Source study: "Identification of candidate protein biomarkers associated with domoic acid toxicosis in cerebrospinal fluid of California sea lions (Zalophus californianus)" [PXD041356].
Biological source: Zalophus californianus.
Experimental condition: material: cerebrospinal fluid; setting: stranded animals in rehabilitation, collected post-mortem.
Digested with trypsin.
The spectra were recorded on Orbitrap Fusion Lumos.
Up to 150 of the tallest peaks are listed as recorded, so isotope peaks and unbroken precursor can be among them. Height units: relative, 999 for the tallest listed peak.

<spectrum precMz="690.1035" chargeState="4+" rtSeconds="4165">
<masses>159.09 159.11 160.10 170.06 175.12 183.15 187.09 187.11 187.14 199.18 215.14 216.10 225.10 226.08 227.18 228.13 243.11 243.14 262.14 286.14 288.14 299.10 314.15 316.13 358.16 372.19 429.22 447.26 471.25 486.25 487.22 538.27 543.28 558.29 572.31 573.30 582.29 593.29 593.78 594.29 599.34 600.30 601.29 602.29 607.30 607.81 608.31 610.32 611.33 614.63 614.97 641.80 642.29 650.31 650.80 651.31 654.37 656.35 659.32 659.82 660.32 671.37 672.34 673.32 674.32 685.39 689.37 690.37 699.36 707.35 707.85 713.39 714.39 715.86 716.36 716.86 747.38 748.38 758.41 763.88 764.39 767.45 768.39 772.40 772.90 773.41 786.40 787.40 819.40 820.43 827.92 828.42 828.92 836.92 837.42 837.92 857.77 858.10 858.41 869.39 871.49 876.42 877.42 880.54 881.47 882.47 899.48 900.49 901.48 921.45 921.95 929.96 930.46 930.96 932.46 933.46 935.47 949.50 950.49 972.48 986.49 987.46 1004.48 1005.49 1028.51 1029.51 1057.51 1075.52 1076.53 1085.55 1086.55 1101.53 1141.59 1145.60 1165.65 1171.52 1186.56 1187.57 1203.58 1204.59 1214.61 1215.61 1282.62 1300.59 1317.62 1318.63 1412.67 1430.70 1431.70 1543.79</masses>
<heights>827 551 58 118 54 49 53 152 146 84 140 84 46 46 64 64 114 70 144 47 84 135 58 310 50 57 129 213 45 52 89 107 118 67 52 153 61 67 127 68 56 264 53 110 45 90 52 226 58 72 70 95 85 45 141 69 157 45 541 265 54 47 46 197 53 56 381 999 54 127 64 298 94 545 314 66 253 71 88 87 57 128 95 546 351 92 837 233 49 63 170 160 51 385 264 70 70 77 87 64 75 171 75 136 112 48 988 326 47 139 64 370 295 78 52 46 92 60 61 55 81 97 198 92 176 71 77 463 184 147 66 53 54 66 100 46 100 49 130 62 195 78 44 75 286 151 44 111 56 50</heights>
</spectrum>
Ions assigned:
262.14,y2 +DK
447.26,y4 +GK
610.32,y5 +Y
747.38,y6 +H
876.42,y7 +E
1004.48,y8 +Q
1075.52,y9 +A
538.27,y9^2
1203.58,y10 +Q
602.29,y10^2
1317.62,y11 +N
659.32,y11^2
1430.70,y12 +L
715.86,y12^2
1543.79,y13 +L
772.40,y13^2
836.92,y14^2 +E
929.96,y15^2 +W
857.77,y22^3
187.11,b2 +SV
558.29,b6
673.32,b7 +D
786.40,b8 +L
899.48,b9 +I
1085.55,b10 +W
543.28,b10^2
1214.61,b11 +E
607.81,b11^2
593.29,y5-NH3
858.41,y7-H2O
987.46,y8-NH3
1057.51,y9-H2O
1186.56,y10-NH3
593.78,y10-NH3^2
1300.59,y11-NH3
650.31,y11-H2O^2
650.80,y11-NH3^2
707.35,y12-NH3^2
763.88,y13-NH3^2
827.92,y14-H2O^2
921.45,y15-NH3^2
768.39,b8-H2O
881.47,b9-H2O
159.11,a2
758.41,a8
871.49,a9
199.18,int(LI-CO)
227.18,int(LI)
228.13,int(LN)
243.11,int(NQ)
288.14,int(WE-CO)
314.15,int(NQA)
316.13,int(WE)
358.16,int(EDL)
372.19,int(GGKE)
486.25,int(KEDL)
159.09,imm W
160.10,imm W+i
594.29,y10-NH3^2+i
608.31,b11^2+i
611.33,y5+i
651.31,y11-NH3^2+i
659.82,y11^2+i
660.32,y11^2+2i
674.32,b7+i
707.85,y12-NH3^2+i
716.36,y12^2+i
716.86,y12^2+2i
748.38,y6+i
764.39,y13-NH3^2+i
772.90,y13^2+i
773.41,y13^2+2i
787.40,b8+i
828.42,y14-H2O^2+i
828.92,y14-H2O^2+2i
837.42,y14^2+i
837.92,y14^2+2i
858.10,y22^3+i
877.42,y7+i
882.47,b9-H2O+i
900.49,b9+i
901.48,b9+2i
921.95,y15-NH3^2+i
930.46,y15^2+i
930.96,y15^2+2i
1005.49,y8+i
1076.53,y9+i
1086.55,b10+i
1187.57,y10-NH3+i
1204.59,y10+i
1215.61,b11+i
1318.63,y11+i
1431.70,y12+i
Leading candidate: SVGGKEDLIWELLNQAQEHYGKDK
Certainty: 99%
PTMs: none; Formula: C122H189N33O40; Precursor error: +2.9 ppm; Share of listed intensity explained: 73%; Taxon: Zalophus californianus; Observed mass: 2756.385 Da